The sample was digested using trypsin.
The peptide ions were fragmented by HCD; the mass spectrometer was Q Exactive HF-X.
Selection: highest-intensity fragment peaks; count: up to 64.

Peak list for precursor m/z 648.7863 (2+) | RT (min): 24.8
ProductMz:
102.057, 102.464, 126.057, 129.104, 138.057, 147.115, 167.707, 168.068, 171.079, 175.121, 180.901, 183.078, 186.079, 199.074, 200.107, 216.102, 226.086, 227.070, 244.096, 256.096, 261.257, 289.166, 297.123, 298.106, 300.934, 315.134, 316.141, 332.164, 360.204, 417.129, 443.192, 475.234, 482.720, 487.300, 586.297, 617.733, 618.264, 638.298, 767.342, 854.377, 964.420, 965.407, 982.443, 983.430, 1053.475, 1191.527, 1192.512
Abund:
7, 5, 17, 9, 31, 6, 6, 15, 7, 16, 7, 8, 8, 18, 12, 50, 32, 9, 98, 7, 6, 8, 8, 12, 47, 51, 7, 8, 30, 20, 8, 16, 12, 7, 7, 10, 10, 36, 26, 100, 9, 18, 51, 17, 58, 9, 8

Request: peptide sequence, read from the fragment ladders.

The 2+ precursor ion, m/z 648.7863, has neutral mass 1295.558 Da.

We read the y series from the C-terminus, starting from water plus a proton (19.018):
y1 175.121: +156.103 = R
y2 289.166: +114.045 = N
y3 360.204: +71.038 = A
y4 475.234: +115.030 = D
y5 638.298: +163.064 = Y
y6 767.342: +129.044 = E
y7 854.377: +87.035 = S
y8 982.443: +128.066 = Q
y9 1053.475: +71.032 = A
Gap between the last y ion and the whole peptide (MH+): 243.09 = possibly D + Q, or E + N, or G + W (order not shown)

The b ladder begins at 1.007 (a proton) and is read from the N-terminus:
b2 244.096: +243.089 = possibly D + Q, or E + N, or G + W (order not shown)
b3 315.134: +71.038 = A
b4 443.192: +128.058 = Q

What the steps support is <243.089>AQSEYDANR; they leave the rest open.

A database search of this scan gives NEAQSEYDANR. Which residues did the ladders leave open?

NE weighs 243.086, for the gap of 243.089.
Whole peptide: calculated 1295.538 Da, measured 1295.558.

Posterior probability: 0.99
Peak assignments:
102.06: E immonium
175.12: y1
200.11: int. AQ
216.10: a2
226.09: b2-H2O
227.07: b2-NH3
244.10: b2
289.17: y2
297.12: b3-H2O
298.11: b3-NH3
315.13: b3
360.20: y3
443.19: b4
475.23: y4
482.72: y8-H2O²⁺
638.30: y5
767.34: y6
854.38: y7
964.42: y8-H2O
965.41: y8-NH3
982.44: y8
1053.48: y9